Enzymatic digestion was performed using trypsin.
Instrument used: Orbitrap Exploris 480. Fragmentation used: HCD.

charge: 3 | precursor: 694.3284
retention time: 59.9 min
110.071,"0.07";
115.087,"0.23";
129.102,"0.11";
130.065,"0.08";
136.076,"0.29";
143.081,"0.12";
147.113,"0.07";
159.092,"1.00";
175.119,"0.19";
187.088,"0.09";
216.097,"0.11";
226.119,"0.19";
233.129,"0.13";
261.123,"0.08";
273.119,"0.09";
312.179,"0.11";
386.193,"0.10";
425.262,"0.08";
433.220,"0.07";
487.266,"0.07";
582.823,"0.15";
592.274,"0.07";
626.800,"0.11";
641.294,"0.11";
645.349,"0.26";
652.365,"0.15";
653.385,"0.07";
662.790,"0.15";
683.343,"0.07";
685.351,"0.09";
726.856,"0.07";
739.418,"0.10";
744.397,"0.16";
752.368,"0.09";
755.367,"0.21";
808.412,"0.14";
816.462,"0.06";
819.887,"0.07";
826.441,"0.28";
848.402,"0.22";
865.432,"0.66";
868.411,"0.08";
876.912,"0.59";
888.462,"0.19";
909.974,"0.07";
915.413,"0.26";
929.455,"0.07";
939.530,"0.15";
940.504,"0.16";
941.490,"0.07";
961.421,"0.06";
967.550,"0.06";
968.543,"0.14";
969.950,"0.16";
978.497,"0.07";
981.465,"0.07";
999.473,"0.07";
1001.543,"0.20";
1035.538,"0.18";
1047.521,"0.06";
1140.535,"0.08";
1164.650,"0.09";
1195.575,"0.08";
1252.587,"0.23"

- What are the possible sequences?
  AAWGGEGSLGC[Carbamidomethyl]GIGYGYLHR - confident, 99%

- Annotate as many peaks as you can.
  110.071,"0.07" immonium H;
115.087,"0.23" a2;
129.102,"0.11" unassigned;
130.065,"0.08" unassigned;
136.076,"0.29" immonium Y;
143.081,"0.12" b2;
147.113,"0.07" unassigned;
159.092,"1.00" immonium W;
175.119,"0.19" y1;
187.088,"0.09" unassigned;
216.097,"0.11" unassigned;
226.119,"0.19" unassigned;
233.129,"0.13" unassigned;
261.123,"0.08" unassigned;
273.119,"0.09" unassigned;
312.179,"0.11" y2;
386.193,"0.10" unassigned;
425.262,"0.08" y3;
433.220,"0.07" y7²⁺;
487.266,"0.07" unassigned;
582.823,"0.15" unassigned;
592.274,"0.07" unassigned;
626.800,"0.11" y11²⁺;
641.294,"0.11" unassigned;
645.349,"0.26" y5;
652.365,"0.15" unassigned;
653.385,"0.07" unassigned;
662.790,"0.15" unassigned;
683.343,"0.07" y12²⁺;
685.351,"0.09" unassigned;
726.856,"0.07" y13²⁺;
739.418,"0.10" unassigned;
744.397,"0.16" unassigned;
752.368,"0.09" unassigned;
755.367,"0.21" y14²⁺;
808.412,"0.14" y6;
816.462,"0.06" unassigned;
819.887,"0.07" y15²⁺;
826.441,"0.28" unassigned;
848.402,"0.22" y16²⁺;
865.432,"0.66" y7;
868.411,"0.08" unassigned;
876.912,"0.59" y17²⁺;
888.462,"0.19" unassigned;
909.974,"0.07" unassigned;
915.413,"0.26" unassigned;
929.455,"0.07" unassigned;
939.530,"0.15" unassigned;
940.504,"0.16" unassigned;
941.490,"0.07" unassigned;
961.421,"0.06" unassigned;
967.550,"0.06" unassigned;
968.543,"0.14" unassigned;
969.950,"0.16" y18²⁺;
978.497,"0.07" unassigned;
981.465,"0.07" unassigned;
999.473,"0.07" unassigned;
1001.543,"0.20" unassigned;
1035.538,"0.18" y9;
1047.521,"0.06" unassigned;
1140.535,"0.08" unassigned;
1164.650,"0.09" unassigned;
1195.575,"0.08" y10;
1252.587,"0.23" y11